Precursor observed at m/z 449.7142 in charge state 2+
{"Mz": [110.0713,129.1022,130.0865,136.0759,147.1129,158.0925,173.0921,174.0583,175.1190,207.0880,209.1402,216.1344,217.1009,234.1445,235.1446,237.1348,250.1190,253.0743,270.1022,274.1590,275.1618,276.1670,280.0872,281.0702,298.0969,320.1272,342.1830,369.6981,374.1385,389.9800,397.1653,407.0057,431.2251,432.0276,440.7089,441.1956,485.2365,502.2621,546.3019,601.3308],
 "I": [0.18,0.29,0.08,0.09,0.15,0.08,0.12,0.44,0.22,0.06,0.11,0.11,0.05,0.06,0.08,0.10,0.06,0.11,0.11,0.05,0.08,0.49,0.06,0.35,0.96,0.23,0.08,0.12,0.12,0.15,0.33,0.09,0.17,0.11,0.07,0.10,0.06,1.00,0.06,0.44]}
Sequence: C[Carbamidomethyl]HVPETR
Confidence in the match: secure
Modifications: carbamidomethylation on C1
Elemental formula: C36H59N13O12S
Monoisotopic mass: 897.4127 Da
Precursor mass error: +1.3 ppm
Intensity explained: 58%
Cleavages seen: 5 of 6
Precursor neutral mass: 897.414 Da
Residues the ladder does not order: P4-E5
Peak annotations:
175.1190 → y1
276.1670 → y2
502.2621 → y4
601.3308 → y5
369.6981 → y6^2
298.0969 → b2
397.1653 → b3
158.0925 → y1-NH3
485.2365 → y4-NH3
280.0872 → b2-H2O
270.1022 → a2
440.7089 → p-H2O^2
441.1956 → p-NH3^2
209.1402 → int. HV-CO
237.1348 → int. HV
110.0713 → immonium H

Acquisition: Species listed for the study: Homo sapiens and Mus musculus. Recorded for this sample: material: pancreatic islets. Protease: trypsin. The fragmentation method was HCD, and the measurements were made on Q Exactive.